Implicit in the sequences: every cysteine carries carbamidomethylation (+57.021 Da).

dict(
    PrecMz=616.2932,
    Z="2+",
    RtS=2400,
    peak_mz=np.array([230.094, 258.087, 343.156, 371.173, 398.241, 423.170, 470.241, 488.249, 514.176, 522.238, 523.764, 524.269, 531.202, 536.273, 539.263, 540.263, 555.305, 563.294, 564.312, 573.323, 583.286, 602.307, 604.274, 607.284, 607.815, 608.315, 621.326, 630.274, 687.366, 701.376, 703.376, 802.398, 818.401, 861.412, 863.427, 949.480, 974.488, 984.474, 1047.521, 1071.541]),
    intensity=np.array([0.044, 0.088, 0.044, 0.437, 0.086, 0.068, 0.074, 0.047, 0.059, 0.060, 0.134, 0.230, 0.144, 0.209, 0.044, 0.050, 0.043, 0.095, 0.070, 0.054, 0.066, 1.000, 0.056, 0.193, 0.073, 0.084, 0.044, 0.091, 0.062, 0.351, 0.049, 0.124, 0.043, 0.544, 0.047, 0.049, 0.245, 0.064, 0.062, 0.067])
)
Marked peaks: 602.307 (y5), 701.376 (y6), 861.412 (y7), 974.488 (y8), 1071.541 (y9), 536.273 (y9²⁺), 258.087 (b2), 371.173 (b3), 531.202 (b4), 630.274 (b5), 230.094 (a2), 607.284 (precursor-H2O²⁺), 470.241 (int(PICV))
Top candidate: CPICVPCGLR (99%)
Formula: C50H86N16O14S3 | Calculated monoisotopic mass: 1230.5672 Da | Intensity explained: 65% | Backbone bonds with an ion: 5 of 9 | Protein match: Exportin-5 (XPO5, Q9HAV4) | Precursor neutral mass: 1230.572 Da | Residues whose order the peaks leave open: P6-R10

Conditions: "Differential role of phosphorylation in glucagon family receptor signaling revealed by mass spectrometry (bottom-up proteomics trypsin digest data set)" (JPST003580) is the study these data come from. The sample comes from Homo sapiens. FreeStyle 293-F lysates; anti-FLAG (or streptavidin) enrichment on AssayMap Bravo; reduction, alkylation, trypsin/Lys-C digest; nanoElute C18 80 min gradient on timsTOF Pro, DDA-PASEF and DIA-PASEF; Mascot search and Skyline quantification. Sample details: strain: FreeStyle 293-F; material: cells; treatment: glucagon (1-29); dose: 1 µM; time: 10 min. Digestion enzyme: trypsin.